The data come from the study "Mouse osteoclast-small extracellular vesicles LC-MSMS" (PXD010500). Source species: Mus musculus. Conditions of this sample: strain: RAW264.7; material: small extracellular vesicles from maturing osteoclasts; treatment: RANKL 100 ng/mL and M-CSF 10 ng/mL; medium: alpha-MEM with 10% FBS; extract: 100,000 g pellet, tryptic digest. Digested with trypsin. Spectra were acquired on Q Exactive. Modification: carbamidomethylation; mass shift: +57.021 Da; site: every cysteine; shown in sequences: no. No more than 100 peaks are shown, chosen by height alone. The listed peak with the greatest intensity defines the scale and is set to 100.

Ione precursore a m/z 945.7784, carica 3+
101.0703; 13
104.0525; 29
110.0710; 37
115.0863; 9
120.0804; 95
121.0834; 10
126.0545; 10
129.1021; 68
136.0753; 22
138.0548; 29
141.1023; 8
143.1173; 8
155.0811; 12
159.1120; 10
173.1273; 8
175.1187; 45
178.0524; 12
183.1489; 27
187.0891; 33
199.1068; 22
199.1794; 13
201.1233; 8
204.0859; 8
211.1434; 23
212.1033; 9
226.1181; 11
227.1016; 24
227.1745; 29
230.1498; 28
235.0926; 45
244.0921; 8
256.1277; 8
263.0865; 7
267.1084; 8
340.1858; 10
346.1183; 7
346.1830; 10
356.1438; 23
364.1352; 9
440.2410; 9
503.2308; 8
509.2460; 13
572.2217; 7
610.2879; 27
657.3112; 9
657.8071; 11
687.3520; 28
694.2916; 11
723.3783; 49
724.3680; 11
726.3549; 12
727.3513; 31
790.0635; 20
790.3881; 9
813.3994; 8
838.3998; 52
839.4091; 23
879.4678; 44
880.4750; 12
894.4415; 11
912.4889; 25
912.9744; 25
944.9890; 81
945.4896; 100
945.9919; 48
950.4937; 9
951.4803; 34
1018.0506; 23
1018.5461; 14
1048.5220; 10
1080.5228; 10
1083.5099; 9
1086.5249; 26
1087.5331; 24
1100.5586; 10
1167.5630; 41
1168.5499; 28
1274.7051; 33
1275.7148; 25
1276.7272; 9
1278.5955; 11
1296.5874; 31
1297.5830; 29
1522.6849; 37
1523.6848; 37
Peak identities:
imm M 104.0525
imm F 120.0804
imm F iso1 121.0834
imm Y 136.0753
y(1)+ 175.1187
a(2)+ 235.0926
b(2)+ 263.0865
b(3)-H2O+ 346.1183
y(3)+ 346.1830
internal-PEE 356.1438
b(3)+ 364.1352
y(4)+ 509.2460
y(5)+ 610.2879
b(11)++ 657.3112
b(11)++ iso1 657.8071
y(6)+ 723.3783
y(7)+ 838.3998
y(7)+ iso1 839.4091
y(8)+ 951.4803
y(9)+ 1080.5228
y(10)+ 1167.5630
y(11)-H2O+ 1278.5955
y(11)+ 1296.5874
y(11)+ iso1 1297.5830
y(13)+ 1522.6849
y(13)+ iso1 1523.6848
Candidate sequences:
#1 MMTKKPGMFFNPEESELDLTYGNR (99%)
Modifications: none; Formula: C124H191N31O39S3; Error: +2.0 ppm; Share of listed intensity explained: 37%; Backbone bonds with an ion: 13 of 23; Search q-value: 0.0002; Source protein: Glucose-6-phosphate 1-dehydrogenase X (G6pdx, Q00612); Location: 404-427; Precursor neutral mass: 2834.313 Da; Order taken from the database: K4-N11, P12-E13, G22-N23